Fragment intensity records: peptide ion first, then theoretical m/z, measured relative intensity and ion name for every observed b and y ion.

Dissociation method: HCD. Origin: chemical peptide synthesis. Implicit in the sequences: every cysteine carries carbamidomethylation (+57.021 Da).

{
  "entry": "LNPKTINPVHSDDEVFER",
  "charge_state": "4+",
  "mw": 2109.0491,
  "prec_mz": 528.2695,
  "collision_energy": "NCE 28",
  "mz_array": [175.119, 226.119, 228.134, 275.653, 304.162, 443.874, 451.230, 550.298, 554.330, 557.822, 567.247, 595.964, 616.781, 628.315, 665.307, 666.329, 679.341, 716.365, 722.329, 778.871, 780.886, 794.368, 829.394, 893.442, 909.395, 996.427, 1133.486, 1329.607],
  "intensity_array": [8, 5, 31, 2, 8, 1, 53, 11, 6, 1, 20, 8, 2, 100, 24, 24, 5, 5, 10, 5, 24, 5, 37, 8, 4, 13, 10, 1],
  "ann": ["y1", "y3^2+", "b2", "y4^2+", "y2", "y11^3+", "y3", "y4", "b5", "b10^2+", "y9^2+", "y15^3+", "y10^2+", "y16^3+", "y11^2+", "y17^3+", "y5", "b13^2+", "y12^2+", "y13^2+", "b14^2+", "y6", "y14^2+", "y15^2+", "y7", "y8", "y9", "y11"]
}

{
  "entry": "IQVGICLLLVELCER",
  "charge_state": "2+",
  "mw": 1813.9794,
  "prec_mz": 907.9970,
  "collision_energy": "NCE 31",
  "mz_array": [175.119, 242.150, 304.162, 341.218, 398.240, 464.192, 511.324, 577.276, 671.354, 706.319, 784.439, 805.387, 897.523, 918.471, 1031.555, 1144.639, 1304.670, 1417.754, 1474.776, 1573.844],
  "intensity_array": [16, 100, 4, 15, 23, 13, 4, 26, 5, 40, 4, 46, 4, 59, 48, 28, 69, 12, 49, 30],
  "ann": ["y1", "b2", "y2", "b3", "b4", "y3", "b5", "y4", "b6", "y5", "b7", "y6", "b8", "y7", "y8", "y9", "y10", "y11", "y12", "y13"]
}

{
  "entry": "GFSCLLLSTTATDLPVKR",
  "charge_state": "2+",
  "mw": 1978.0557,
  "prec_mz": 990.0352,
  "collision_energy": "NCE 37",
  "mz_array": [175.119, 205.097, 292.129, 499.335, 612.419, 828.494, 899.531, 1000.579, 1101.626, 1188.658, 1301.742, 1414.826],
  "intensity_array": [43, 10, 10, 41, 100, 13, 11, 17, 36, 88, 61, 30],
  "ann": ["y1", "b2", "b3", "y4", "y5", "y7", "y8", "y9", "y10", "y11", "y12", "y13"]
}

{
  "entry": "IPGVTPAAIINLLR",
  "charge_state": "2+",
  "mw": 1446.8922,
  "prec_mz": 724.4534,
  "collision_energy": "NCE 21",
  "mz_array": [175.119, 211.144, 268.166, 367.234, 468.282, 490.816, 515.330, 541.340, 619.385, 628.414, 636.372, 667.911, 707.409, 741.498, 812.535, 820.493, 883.572, 933.577, 980.625, 1081.673, 1160.704, 1180.741, 1237.763, 1273.788],
  "intensity_array": [3, 7, 4, 28, 37, 5, 2, 6, 1, 5, 2, 100, 3, 3, 3, 3, 2, 1, 56, 33, 1, 2, 11, 1],
  "ann": ["y1", "b2", "b3", "b4", "b5", "y9^2+", "y4", "y10^2+", "y12^2+", "y5", "b7", "y13^2+", "b8", "y6", "y7", "b9", "y8", "b10", "y9", "y10", "b12", "y11", "y12", "b13"]
}

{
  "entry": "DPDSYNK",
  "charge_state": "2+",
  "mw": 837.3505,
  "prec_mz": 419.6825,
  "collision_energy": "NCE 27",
  "mz_array": [147.113, 213.087, 261.156, 328.114, 362.169, 415.146, 424.219, 511.251, 626.278, 723.331],
  "intensity_array": [90, 31, 34, 17, 100, 5, 7, 36, 76, 12],
  "ann": ["y1", "b2", "y2", "b3", "y6^2+", "b4", "y3", "y4", "y5", "y6"]
}

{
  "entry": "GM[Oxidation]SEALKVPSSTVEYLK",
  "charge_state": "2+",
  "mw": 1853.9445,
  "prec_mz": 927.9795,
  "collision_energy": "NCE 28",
  "mz_array": [147.113, 260.197, 423.260, 492.176, 552.303, 605.260, 716.853, 733.355, 798.385, 825.951, 832.423, 1023.536, 1250.699, 1363.783],
  "intensity_array": [5, 6, 6, 4, 5, 16, 7, 7, 11, 13, 48, 100, 18, 12],
  "ann": ["y1", "y2", "y3", "b5", "y4", "b6", "b14^2+", "b7", "b15^2+", "y15^2+", "b8", "y9", "y11", "y12"]
}